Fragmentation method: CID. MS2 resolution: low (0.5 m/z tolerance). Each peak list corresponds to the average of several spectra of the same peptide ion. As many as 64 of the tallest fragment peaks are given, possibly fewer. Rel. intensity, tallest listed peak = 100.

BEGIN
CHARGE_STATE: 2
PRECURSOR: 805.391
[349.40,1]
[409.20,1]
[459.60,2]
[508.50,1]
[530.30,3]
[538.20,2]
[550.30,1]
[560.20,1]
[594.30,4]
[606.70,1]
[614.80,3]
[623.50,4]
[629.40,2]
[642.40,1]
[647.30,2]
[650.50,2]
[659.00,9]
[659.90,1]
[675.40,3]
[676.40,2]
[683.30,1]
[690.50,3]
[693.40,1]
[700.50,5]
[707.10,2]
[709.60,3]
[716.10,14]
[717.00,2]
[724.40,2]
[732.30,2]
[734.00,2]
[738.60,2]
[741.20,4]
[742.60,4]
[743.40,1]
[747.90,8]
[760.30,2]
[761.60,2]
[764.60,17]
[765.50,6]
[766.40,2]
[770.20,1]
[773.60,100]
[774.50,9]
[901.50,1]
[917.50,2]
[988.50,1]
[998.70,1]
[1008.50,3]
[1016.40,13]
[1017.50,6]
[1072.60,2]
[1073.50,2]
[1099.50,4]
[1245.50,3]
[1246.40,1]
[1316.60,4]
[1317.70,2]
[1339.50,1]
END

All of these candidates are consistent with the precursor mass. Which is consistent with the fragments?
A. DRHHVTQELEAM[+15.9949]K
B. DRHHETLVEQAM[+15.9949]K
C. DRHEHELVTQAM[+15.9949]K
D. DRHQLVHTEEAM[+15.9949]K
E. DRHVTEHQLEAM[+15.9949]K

C; DRHEHELVTQAM[+15.9949]K.

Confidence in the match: 0.99
Fragment annotation:
b8 1016.40
b11 2+ 659.00
y12 2+ 747.90
b8 isotope 1017.50
y5 594.30
b11 1316.60
b9-H2O 1099.50
b10 1245.50
b4 538.20
b11 isotope 1317.70
b10 isotope 1246.40